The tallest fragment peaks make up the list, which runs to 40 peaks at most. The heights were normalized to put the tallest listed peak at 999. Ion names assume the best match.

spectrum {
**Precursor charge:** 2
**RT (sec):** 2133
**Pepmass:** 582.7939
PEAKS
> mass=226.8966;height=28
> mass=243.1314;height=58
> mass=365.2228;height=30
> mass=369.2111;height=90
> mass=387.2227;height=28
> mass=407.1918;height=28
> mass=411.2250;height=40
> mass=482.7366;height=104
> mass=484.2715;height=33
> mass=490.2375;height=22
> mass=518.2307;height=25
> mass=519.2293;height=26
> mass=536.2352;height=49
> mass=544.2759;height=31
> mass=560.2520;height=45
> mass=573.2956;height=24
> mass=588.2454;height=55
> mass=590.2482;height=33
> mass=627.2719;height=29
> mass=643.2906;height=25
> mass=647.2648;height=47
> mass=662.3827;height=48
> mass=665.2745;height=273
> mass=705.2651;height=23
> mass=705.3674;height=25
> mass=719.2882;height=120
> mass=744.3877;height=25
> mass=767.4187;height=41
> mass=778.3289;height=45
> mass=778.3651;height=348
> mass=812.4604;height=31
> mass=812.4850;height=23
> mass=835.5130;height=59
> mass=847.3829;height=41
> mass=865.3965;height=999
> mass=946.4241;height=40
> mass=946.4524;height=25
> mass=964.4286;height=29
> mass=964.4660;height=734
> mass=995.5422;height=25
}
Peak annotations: 407.19 (y3), 536.24 (y4), 665.27 (y5), 778.37 (y6), 865.40 (y7), 964.47 (y8), 482.74 (y8^2), 387.22 (b4), 518.23 (y4-18), 647.26 (y5-18), 847.38 (y7-18), 946.45 (y8-18), 369.21 (b4-18), 243.13 (internal LE)
What it could be:
#1 SLVSLEEEMK	possible
#2 SLVSIEEEMK	possible
The sequence fits with Ile and with Leu.

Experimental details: The sample material stems from Caulobacter vibrioides NA1000. The sample: strain: NA1000; medium: PYE. Peptides were produced with trypsin as the protease. Acquired on timsTOF Pro.